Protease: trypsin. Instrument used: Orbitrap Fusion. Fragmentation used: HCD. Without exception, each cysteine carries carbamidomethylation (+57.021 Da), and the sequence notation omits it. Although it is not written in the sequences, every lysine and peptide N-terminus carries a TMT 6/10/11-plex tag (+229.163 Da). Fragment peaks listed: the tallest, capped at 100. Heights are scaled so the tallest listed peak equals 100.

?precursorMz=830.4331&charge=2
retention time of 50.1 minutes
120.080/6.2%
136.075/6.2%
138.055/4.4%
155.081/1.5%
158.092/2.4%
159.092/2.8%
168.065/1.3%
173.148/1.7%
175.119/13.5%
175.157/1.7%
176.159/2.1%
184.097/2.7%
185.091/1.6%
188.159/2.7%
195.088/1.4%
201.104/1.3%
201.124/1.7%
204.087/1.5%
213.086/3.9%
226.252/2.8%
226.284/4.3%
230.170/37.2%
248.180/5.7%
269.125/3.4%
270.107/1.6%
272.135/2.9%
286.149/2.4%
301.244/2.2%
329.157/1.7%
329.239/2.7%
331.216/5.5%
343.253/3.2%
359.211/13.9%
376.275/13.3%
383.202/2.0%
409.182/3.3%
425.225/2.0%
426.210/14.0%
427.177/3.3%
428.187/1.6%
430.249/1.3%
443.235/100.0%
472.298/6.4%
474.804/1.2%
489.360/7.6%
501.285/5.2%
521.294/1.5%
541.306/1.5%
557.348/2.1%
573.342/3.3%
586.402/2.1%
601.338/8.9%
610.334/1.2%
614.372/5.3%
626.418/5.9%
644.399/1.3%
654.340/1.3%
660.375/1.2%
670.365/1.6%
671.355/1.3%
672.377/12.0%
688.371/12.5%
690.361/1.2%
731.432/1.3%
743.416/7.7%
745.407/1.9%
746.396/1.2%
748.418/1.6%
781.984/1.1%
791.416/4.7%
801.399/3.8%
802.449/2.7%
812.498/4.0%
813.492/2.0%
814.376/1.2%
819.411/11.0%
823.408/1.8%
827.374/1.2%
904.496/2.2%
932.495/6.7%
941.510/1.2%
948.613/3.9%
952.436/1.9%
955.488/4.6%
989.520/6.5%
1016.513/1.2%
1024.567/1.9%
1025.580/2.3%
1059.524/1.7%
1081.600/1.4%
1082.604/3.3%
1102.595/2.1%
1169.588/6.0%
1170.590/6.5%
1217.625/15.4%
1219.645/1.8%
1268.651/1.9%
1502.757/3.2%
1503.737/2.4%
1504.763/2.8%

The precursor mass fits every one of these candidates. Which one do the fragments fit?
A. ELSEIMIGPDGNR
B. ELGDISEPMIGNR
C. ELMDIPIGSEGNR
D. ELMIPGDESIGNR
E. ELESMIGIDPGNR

Option: E; peptide: ELESMIGIDPGNR. How many b and y ions does each candidate match? 6 for A, 4 for B, 3 for C, 3 for D and 12 for E.

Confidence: confident
Fragment ions:
443.235	y4
230.170	intact tag
1217.625	b9
426.210	y4-17
359.211	b1
175.119	y1
688.371	b4
819.411	b5
601.338	b3
932.495	b6
989.520	b7
472.298	b2
331.216	a1
791.416	a5
213.086	int. DP
801.399	b5-18
269.125	int. PGN
573.342	a3
272.135	y2-17
158.092	y1-17
904.496	a6
1102.595	b8
425.225	y4-18
329.157	y3-17
1059.524	y10
670.365	b4-18
185.091	int. DP-28
270.107	int. DPG
155.081	int. PG
660.375	a4